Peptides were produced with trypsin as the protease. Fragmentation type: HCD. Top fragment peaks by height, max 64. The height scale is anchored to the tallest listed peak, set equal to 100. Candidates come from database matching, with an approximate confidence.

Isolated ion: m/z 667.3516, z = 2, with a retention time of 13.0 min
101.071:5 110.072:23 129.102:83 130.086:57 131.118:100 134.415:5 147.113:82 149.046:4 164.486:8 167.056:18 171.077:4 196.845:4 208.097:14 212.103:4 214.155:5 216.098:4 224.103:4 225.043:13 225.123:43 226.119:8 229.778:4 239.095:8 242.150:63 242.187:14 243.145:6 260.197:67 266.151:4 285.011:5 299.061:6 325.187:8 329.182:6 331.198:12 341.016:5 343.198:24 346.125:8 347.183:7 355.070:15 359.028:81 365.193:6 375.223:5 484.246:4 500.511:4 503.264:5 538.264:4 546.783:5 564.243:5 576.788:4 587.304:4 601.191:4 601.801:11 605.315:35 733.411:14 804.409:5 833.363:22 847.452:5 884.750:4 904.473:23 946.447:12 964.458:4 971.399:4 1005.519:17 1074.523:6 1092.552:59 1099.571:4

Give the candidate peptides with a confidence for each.
LQSTGNKTEDLK (almost certain, 99%)

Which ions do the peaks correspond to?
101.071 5 imm. Q
110.072 23 ?
129.102 83 y1-H2O
130.086 57 y1-NH3
131.118 100 ?
134.415 5 ?
147.113 82 y1
149.046 4 ?
164.486 8 ?
167.056 18 ?
171.077 4 ?
196.845 4 ?
208.097 14 ?
212.103 4 ?
214.155 5 a2
216.098 4 int. QS
224.103 4 ?
225.043 13 ?
225.123 43 b2-NH3
226.119 8 ?
229.778 4 ?
239.095 8 ?
242.150 63 b2
242.187 14 y2-H2O
243.145 6 int. NK
260.197 67 y2
266.151 4 ?
285.011 5 ?
299.061 6 ?
325.187 8 ?
329.182 6 b3
331.198 12 ?
341.016 5 ?
343.198 24 ?
346.125 8 int. TED
347.183 7 ?
355.070 15 ?
359.028 81 ?
365.193 6 ?
375.223 5 y3
484.246 4 ?
500.511 4 ?
503.264 5 y9 2+
538.264 4 y10-NH3 2+
546.783 5 y10 2+
564.243 5 ?
576.788 4 ?
587.304 4 y5-H2O
601.191 4 ?
601.801 11 y11-H2O 2+
605.315 35 y5
733.411 14 y6
804.409 5 ?
833.363 22 ?
847.452 5 y7
884.750 4 ?
904.473 23 y8
946.447 12 ?
964.458 4 ?
971.399 4 ?
1005.519 17 y9
1074.523 6 ?
1092.552 59 y10
1099.571 4 ?

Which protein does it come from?
Zinc finger RNA-binding protein (Zfr, O88532), residues 510 to 521.

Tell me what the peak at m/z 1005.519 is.
m/z 1005.519, ion y9, the last 9 residues (TGNKTEDLK), charge 1+.

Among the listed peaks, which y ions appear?
y1, y2, y3, y5, y6, y7, y8, y9 and y10.

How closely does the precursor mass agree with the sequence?
A theoretical m/z of 667.3515 puts the error at +0.1 ppm.